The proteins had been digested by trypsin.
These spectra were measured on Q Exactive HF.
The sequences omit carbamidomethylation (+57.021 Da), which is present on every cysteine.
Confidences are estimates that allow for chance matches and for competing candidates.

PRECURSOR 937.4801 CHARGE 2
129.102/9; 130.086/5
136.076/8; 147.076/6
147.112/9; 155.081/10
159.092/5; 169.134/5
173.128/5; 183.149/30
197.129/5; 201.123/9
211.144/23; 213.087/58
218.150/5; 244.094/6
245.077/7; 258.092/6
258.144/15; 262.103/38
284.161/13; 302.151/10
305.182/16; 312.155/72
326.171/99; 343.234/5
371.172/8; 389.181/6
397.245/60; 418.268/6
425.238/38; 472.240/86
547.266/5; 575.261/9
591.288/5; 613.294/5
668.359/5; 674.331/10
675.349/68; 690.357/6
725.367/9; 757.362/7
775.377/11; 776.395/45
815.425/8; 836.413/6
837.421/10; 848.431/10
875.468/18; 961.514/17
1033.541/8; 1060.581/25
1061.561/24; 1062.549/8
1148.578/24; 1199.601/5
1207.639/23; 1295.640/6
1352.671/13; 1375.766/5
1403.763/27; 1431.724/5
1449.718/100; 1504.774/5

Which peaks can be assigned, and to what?
m/z 129.102: y1-H2O
m/z 130.086: y1-NH3
m/z 147.112: y1
m/z 155.081: internal-PG
m/z 159.092: immonium W
m/z 169.134: internal-VP-CO
m/z 183.149: a2
m/z 197.129: internal-VP
m/z 201.123: y2-NH3
m/z 211.144: b2
m/z 213.087: internal-PD
m/z 218.150: y2
m/z 258.092: internal-PC
m/z 302.151: internal-PGF
m/z 305.182: y3
m/z 312.155: internal-PDV
m/z 326.171: b3
m/z 371.172: internal-PCI
m/z 389.181: internal-PGFS
m/z 397.245: a4
m/z 418.268: y4
m/z 425.238: b4
m/z 575.261: internal-PGFSW
m/z 613.294: internal-PDVPGF
m/z 674.331: internal-PGFSWV
m/z 675.349: y6
m/z 725.367: y13(2+)
m/z 776.395: y7
m/z 875.468: y8
m/z 1148.578: y10
m/z 1199.601: b11
m/z 1295.640: y11
m/z 1352.671: y12
m/z 1431.724: y13-H2O
m/z 1449.718: y13

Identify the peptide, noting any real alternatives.
IPDVPGFSWVTPCISAK, probability 0.99